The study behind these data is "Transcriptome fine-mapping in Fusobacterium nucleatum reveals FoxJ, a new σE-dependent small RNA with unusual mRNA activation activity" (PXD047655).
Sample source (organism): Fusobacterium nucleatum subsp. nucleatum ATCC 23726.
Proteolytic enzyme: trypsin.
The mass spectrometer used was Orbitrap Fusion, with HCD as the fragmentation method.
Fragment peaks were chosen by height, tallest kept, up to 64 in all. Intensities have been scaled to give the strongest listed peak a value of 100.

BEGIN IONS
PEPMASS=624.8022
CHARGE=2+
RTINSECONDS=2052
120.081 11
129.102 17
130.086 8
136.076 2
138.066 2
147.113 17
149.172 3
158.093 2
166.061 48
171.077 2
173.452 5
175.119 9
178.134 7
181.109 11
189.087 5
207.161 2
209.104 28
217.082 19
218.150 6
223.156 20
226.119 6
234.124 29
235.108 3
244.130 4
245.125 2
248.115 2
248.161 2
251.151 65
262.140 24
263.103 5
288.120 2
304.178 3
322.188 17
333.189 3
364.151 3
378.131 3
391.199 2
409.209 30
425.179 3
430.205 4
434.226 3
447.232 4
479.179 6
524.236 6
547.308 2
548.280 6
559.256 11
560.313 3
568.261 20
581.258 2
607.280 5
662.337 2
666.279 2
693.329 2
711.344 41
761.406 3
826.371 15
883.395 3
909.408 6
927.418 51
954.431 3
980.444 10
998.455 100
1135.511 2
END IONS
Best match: IHATDYTNASR - confident
Molecular formula: C52H81N17O19 | Share of listed intensity explained: 62% | Backbone bonds with an ion: 9 of 10 | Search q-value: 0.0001 | Observed mass: 1247.590 Da | Stretches of unproven order: A9-S10
Peaks accounted for: 998.455: y9; 251.151: b2; 927.418: y8; 711.344: y6; 209.104: int. HA; 568.261: y10^2+; 223.156: a2; 217.082: int. TD; 322.188: b3; 826.371: y7; 181.109: int. HA-CO; 559.256: y10-H2O^2+; 980.444: y9-H2O; 175.119: y1; 548.280: y5; 909.408: y8-H2O; 189.087: int. TD-CO; 430.205: y4-NH3; 447.232: y4; 304.178: b3-H2O; 425.179: int. HATD; 333.189: y3; 136.076: Imm-Y; 1135.511: y10; 158.093: y1-NH3; 245.125: y2-NH3; 693.329: y6-H2O; 288.120: int. ATD